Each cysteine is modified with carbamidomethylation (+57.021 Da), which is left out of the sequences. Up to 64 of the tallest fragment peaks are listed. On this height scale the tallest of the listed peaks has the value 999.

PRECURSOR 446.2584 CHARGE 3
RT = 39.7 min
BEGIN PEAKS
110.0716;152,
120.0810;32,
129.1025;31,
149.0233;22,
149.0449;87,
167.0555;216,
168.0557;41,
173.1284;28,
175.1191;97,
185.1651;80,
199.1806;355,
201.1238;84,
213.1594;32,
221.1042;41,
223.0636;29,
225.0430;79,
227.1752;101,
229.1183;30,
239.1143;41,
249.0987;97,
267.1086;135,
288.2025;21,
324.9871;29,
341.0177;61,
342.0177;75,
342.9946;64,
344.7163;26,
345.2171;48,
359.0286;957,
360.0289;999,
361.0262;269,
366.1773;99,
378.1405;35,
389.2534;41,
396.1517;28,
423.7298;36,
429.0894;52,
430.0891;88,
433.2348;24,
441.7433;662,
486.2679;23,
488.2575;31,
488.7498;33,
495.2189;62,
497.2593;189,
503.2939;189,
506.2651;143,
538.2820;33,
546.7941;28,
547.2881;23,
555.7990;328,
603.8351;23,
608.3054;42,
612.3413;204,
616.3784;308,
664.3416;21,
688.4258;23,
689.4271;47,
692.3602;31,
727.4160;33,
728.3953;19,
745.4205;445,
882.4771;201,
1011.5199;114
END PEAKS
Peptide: LLVQ(deam)HEINTLR
Confidence: 99%
Mods: deamidation on Q4; Calculated mass: 1335.7510 Da; Precursor error: +1.7 ppm; Bond coverage: 10 of 10; Neutral mass: 1335.753 Da
Peaks accounted for: {"175.1191": "y1", "288.2025": "y2", "389.2534": "y3", "503.2939": "y4", "616.3784": "y5", "745.4205": "y6", "882.4771": "y7", "441.7433": "y7++", "1011.5199": "y8", "506.2651": "y8++", "555.7990": "y9++", "612.3413": "y10++", "227.1752": "b2", "486.2679": "y4-NH3", "727.4160": "y6-H2O", "728.3953": "y6-NH3", "433.2348": "y7-NH3++", "497.2593": "y8-H2O++", "546.7941": "y9-H2O++", "547.2881": "y9-NH3++", "199.1806": "a2", "185.1651": "internal-LV-CO", "201.1238": "internal-VQ(deam)-CO", "213.1594": "internal-LV", "229.1183": "internal-VQ(deam)", "239.1143": "internal-Q(deam)H-CO", "267.1086": "internal-Q(deam)H", "366.1773": "internal-VQ(deam)H", "378.1405": "internal-Q(deam)HE-H2O", "396.1517": "internal-Q(deam)HE", "495.2189": "internal-VQ(deam)HE", "110.0716": "imm(H)"}

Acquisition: The sample under study is from Homo sapiens. Cleavage enzyme: trypsin. Fragmentation by HCD.